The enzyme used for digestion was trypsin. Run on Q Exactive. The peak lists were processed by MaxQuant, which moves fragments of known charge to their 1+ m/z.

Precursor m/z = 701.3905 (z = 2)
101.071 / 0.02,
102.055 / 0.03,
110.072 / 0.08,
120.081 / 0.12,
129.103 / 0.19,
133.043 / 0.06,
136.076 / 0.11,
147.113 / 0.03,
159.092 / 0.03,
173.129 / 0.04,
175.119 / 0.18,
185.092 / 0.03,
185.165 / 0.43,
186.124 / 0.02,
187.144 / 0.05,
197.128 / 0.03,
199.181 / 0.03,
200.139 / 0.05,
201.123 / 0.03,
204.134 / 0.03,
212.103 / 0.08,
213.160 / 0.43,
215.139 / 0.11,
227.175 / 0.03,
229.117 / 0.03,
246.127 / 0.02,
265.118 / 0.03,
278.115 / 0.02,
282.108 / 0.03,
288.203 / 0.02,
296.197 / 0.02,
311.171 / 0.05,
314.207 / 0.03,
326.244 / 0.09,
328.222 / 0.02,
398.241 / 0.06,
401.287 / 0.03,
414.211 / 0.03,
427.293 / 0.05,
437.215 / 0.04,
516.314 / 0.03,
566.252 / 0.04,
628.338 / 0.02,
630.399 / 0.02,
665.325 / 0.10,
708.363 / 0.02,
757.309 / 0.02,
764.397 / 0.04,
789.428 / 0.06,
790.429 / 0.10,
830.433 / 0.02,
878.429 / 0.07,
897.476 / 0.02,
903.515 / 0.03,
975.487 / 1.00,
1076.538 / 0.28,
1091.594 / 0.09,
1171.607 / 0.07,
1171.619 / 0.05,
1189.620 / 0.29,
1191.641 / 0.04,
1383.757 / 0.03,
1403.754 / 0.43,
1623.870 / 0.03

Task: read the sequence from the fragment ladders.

Charge 2+ and m/z 701.3905 put the neutral mass of the precursor at 1400.766 Da.

y series, C-terminal residue first, counted from water plus a proton (19.018):
y1 175.119: +156.101 = R
y3 437.215: +262.096 = a mass that would fit D + F, or M + M
y4 566.252: +129.037 = E
y5 665.325: +99.073 = V
y6 764.397: +99.072 = V
y7 878.429: +114.032 = N
y8 975.487: +97.058 = P
y9 1076.538: +101.051 = T
y10 1189.620: +113.082 = L/I
The whole peptide (MH+) lies 212.15 above the last y ion, matching a mass that would fit L/I + V

The b ions, taken from the N-terminus, build up from a proton (1.007):
b2 213.160: +212.153 = a mass that would fit L/I + V
b3 326.244: +113.084 = L/I
b4 427.293: +101.049 = T

Sequence with mass gaps: (212.153 Da)LTPNVVE(262.096 Da)R. Read L as L or I.

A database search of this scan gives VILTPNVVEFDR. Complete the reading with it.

212.153: VI, 212.152 by calculation
262.096: FD, 262.095 by calculation
The whole peptide comes to 1400.766 Da, against 1400.766 measured.

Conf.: 0.99
Fragment assignments: y8 975.487, a2 185.165, b2 213.160, y10 1189.620, y9 1076.538, y1 175.119, imm. F 120.081, int LT 215.139, y5 665.325, b3 326.244, int PN 212.103, y7 878.429, y10-18 1171.607, int LT-28 187.144, b4 427.293, int PNV 311.171, y4 566.252, y6 764.397, y3 437.215, int VE-28 201.123, int LT-18 197.128, imm. E 102.055, int IL 227.175, int VE 229.117, int IL-28 199.181, int ILT 328.222